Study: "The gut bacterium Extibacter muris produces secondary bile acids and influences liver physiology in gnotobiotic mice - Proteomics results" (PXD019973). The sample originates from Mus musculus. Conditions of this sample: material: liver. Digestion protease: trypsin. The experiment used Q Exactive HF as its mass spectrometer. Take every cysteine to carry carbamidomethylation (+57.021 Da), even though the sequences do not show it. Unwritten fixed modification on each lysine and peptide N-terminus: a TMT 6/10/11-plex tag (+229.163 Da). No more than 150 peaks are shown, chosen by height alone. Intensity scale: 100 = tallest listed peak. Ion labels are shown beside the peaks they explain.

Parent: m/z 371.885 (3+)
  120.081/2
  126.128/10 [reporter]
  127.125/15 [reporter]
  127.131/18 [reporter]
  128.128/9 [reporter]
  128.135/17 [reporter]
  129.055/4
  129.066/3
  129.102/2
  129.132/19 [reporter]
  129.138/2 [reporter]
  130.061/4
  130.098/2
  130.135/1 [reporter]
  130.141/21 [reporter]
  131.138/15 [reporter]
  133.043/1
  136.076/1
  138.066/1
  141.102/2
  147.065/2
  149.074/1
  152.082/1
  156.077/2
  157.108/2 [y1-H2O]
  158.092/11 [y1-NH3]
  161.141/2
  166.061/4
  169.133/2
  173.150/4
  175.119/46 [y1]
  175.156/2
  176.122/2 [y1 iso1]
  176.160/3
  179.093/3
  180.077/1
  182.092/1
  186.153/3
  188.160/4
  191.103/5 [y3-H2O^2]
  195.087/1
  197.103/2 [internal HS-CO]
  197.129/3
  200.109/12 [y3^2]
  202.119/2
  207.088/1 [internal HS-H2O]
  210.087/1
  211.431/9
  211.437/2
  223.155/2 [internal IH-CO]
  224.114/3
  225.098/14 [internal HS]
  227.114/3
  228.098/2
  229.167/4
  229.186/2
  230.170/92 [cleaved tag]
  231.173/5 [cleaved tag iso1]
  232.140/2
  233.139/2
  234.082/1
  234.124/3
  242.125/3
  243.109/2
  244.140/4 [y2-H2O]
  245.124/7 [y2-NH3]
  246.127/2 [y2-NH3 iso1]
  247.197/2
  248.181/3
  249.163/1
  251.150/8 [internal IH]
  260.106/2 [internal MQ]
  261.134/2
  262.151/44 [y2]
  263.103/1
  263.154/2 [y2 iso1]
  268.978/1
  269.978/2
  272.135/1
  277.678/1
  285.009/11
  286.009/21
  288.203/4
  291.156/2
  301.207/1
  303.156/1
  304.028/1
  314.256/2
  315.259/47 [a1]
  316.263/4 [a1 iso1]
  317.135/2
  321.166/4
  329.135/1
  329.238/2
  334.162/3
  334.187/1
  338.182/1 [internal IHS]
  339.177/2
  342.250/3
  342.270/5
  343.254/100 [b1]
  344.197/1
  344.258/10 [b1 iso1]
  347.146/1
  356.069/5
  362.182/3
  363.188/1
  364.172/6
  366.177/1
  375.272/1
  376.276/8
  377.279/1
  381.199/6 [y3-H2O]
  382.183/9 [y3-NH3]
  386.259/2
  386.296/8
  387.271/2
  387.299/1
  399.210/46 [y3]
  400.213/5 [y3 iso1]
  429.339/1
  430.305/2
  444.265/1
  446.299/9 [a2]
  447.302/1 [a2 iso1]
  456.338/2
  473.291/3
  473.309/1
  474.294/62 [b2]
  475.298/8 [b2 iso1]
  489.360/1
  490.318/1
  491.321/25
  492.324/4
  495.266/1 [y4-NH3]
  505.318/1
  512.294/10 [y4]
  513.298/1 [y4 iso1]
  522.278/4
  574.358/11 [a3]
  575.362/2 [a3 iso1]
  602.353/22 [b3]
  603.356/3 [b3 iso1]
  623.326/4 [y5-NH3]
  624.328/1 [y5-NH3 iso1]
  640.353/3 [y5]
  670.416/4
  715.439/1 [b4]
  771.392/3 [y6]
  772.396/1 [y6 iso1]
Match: IMQIHSR
How sure: high, 99%
Elemental formula: C45[13C]4H85N14[15N]O12S | Matched intensity: 74% | Cleavages seen: 6 of 6 | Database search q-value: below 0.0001 | Species: Mus musculus